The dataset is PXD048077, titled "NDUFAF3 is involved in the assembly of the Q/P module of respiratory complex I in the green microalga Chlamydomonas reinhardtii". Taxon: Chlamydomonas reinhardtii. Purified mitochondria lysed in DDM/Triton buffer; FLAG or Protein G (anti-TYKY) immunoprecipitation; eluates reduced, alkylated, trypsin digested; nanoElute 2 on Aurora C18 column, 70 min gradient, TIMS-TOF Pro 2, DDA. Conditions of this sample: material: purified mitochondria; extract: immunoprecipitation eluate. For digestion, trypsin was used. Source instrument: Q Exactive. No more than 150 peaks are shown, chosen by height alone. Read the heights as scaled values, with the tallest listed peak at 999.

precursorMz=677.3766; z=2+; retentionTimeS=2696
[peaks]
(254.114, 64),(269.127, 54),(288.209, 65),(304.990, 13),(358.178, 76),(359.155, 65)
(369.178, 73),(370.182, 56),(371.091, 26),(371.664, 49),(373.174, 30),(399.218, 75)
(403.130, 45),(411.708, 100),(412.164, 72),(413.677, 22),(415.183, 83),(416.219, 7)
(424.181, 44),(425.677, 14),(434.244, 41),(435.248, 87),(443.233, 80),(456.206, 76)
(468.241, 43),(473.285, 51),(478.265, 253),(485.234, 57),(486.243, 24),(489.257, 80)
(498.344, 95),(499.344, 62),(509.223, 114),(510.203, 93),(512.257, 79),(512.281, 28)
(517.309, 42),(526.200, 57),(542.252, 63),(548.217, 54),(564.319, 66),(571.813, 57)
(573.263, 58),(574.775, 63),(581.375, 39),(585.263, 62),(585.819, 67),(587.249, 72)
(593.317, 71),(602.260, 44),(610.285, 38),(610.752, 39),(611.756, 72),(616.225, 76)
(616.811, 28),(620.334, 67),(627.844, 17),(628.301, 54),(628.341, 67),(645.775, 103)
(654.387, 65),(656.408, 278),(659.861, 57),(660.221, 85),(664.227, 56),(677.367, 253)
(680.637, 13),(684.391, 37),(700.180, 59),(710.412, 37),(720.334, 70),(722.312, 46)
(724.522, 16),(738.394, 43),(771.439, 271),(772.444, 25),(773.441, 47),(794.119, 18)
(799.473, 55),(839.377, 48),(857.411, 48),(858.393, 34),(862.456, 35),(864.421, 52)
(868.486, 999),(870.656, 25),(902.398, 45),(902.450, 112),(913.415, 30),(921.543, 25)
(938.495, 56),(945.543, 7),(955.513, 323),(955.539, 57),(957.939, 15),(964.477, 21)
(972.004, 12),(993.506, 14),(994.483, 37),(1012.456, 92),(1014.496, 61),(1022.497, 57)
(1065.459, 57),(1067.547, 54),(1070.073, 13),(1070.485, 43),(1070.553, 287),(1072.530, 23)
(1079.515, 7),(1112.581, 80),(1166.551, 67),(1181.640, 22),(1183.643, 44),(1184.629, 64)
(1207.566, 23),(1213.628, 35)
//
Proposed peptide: VALDSPDGTPLIR
Match confidence: very high, 99%
Chemical formula: C59H100N16O20; Matched intensity: 36%; Backbone bonds with an ion: 9 of 12; Species: Chlamydomonas reinhardtii; Order not fixed by the main ion series: G8-T9, P10-L11, I12-R13
What each peak is: 868.486 -> y8 | 955.513 -> y9 | 1070.553 -> y10 | 656.408 -> y6 | 771.439 -> y7 | 478.265 -> y9²⁺ | 498.344 -> y4 | 399.218 -> b4 | 288.209 -> y2 | 499.344 -> y4+i | 938.495 -> y9-NH3 | 1183.643 -> y11 | 468.241 -> b5-H2O | 581.375 -> y5-H2O | 772.444 -> y7+i | 627.844 -> y12²⁺